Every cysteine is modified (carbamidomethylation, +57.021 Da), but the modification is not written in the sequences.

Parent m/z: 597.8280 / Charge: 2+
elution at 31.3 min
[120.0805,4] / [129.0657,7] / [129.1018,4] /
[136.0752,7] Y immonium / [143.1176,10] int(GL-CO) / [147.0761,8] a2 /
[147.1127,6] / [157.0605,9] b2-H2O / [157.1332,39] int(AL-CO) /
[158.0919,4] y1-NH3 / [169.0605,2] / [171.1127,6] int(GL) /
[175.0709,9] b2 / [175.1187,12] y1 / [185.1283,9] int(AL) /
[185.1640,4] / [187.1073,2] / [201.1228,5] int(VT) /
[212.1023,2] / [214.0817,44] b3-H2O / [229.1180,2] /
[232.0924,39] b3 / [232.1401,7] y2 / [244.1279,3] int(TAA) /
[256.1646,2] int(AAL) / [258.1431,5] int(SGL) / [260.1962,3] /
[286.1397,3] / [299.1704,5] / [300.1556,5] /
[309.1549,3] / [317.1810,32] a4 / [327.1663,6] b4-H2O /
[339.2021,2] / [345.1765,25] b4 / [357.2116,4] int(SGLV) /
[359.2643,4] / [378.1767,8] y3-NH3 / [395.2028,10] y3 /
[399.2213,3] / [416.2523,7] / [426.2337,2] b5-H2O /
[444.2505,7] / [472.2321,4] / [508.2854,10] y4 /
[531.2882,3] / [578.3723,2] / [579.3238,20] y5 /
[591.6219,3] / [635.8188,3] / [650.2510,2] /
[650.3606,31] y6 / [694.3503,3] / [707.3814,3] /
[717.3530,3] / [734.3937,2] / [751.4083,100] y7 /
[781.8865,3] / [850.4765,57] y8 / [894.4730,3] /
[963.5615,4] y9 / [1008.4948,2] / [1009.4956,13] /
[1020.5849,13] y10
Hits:
1) SSGLVTAALYGR - very high
Modifications: none | Formula: C52H87N15O17 | Calculated monoisotopic mass: 1193.6404 Da | Explained intensity: 82% | Cleavages seen: 10 of 11 | Organism: Homo sapiens | Observed mass: 1193.641 Da

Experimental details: This one is from Homo sapiens. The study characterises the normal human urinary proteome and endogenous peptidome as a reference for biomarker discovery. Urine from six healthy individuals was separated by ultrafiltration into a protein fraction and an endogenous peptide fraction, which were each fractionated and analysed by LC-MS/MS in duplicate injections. Recorded for this sample: material: urine; clinical group: healthy; extract: protein fraction (ultrafiltration retentate, digested); fraction: fraction 3-5; method: LC-MS/MS, Q Exactive. How were the ions fragmented? By HCD.